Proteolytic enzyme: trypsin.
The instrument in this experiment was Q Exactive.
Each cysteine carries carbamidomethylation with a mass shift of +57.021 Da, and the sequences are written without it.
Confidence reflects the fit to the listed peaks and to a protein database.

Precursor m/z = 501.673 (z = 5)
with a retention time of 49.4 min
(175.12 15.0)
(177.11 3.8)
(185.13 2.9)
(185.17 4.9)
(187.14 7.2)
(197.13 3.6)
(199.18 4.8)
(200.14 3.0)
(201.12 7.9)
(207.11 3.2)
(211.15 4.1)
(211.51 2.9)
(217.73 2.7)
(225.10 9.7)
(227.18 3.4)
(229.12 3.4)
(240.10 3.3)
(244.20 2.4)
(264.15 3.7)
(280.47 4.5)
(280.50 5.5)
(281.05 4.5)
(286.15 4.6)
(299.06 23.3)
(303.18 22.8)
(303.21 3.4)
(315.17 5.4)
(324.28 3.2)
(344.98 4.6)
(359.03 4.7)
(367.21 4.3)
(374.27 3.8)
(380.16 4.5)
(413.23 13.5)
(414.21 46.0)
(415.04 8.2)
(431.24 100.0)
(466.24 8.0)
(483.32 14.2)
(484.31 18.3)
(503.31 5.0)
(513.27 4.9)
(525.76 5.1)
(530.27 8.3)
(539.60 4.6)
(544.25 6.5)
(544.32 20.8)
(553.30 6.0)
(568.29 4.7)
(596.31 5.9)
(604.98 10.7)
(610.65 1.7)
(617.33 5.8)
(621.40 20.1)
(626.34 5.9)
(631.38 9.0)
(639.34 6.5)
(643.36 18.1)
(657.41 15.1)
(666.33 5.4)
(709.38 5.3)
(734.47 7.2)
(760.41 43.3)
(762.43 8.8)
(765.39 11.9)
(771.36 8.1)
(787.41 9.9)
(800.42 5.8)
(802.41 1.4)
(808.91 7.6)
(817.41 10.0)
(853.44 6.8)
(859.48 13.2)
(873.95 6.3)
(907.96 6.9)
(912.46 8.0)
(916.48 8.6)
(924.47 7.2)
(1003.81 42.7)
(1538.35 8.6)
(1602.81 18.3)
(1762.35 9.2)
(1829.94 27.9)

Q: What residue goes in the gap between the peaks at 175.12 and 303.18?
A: The gap amounts to 128.06; the matching residue is glutamine (Q) at residue mass 128.06.

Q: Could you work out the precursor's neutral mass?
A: 2503.329 Da, i.e. (m/z − 1.00728) × 5.

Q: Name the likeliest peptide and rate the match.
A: GISHAAEVFHNKDLNLTLIQQR 99%

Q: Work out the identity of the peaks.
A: 175.12 -> y1 | 264.15 -> y4-NH3(2+) | 286.15 -> y2-NH3 | 303.18 -> y2 | 413.23 -> y3-H2O | 414.21 -> y3-NH3 | 431.24 -> y3 | 466.24 -> b5 | 544.32 -> y4 | 657.41 -> y5 | 666.33 -> b7 | 765.39 -> b8 | 808.91 -> b15-NH3(2+) | 817.41 -> b15(2+) | 873.95 -> b16(2+) | 912.46 -> b9 | 924.47 -> b17(2+) | 1829.94 -> b17-H2O

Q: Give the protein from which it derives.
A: Proteasome assembly chaperone 2 (CAALFM_C207220WA, A0A1D8PHU2), residues 73 to 94.

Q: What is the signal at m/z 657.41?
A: The signal at m/z 657.41 is annotated y5: the last 5 residues (LIQQR), charge 1+.

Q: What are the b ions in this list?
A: b5, b7, b8, b9, b15, b16 and b17.

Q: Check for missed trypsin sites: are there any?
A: The count is 1, after K12.